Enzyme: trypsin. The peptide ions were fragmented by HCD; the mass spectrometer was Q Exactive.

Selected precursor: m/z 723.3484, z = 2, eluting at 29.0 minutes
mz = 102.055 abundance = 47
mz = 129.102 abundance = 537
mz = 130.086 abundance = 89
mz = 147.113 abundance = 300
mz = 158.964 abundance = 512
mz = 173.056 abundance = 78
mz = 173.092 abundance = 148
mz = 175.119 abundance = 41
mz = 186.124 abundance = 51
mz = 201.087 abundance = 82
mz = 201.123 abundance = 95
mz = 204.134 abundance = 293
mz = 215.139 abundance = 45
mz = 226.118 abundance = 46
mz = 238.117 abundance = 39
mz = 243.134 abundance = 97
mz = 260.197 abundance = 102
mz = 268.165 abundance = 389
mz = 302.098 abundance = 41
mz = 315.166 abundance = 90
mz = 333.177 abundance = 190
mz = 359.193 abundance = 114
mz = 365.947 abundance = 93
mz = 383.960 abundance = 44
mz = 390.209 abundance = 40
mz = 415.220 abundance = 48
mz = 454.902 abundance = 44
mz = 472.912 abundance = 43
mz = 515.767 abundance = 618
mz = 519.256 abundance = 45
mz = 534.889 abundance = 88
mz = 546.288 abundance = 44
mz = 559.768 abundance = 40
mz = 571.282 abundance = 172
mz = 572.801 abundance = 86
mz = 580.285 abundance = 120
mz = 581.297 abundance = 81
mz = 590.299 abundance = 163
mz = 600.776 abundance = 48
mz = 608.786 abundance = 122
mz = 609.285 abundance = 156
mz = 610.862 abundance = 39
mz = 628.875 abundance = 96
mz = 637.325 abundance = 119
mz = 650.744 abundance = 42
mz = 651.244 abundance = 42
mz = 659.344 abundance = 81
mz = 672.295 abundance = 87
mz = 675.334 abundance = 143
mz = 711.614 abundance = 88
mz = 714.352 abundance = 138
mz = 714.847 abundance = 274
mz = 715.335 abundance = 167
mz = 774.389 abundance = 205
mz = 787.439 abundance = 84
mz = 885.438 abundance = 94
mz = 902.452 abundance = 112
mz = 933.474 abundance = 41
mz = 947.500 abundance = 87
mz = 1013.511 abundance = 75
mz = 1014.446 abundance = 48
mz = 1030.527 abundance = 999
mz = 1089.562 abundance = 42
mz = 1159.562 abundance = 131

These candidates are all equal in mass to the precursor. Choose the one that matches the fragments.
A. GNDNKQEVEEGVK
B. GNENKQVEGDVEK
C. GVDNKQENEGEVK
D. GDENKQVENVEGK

The peptide is GDENKQVENVEGK (D). Matched b and y ions: 2 for A, 1 for B, 3 for C and 12 for D.

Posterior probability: 99%
Identified fragments: y1 = 147.113; y2 = 204.134; y3 = 333.177; y5 = 546.288; y6 = 675.334; y8 = 902.452; y10++ = 572.801; y11++ = 637.325; b2 = 173.056; b3 = 302.098; b6 = 672.295; b9 = 1014.446; y1-H2O = 129.102; y1-NH3 = 130.086; y2-H2O = 186.124; y3-H2O = 315.166; y4-NH3 = 415.220; y8-NH3 = 885.438; E immonium = 102.055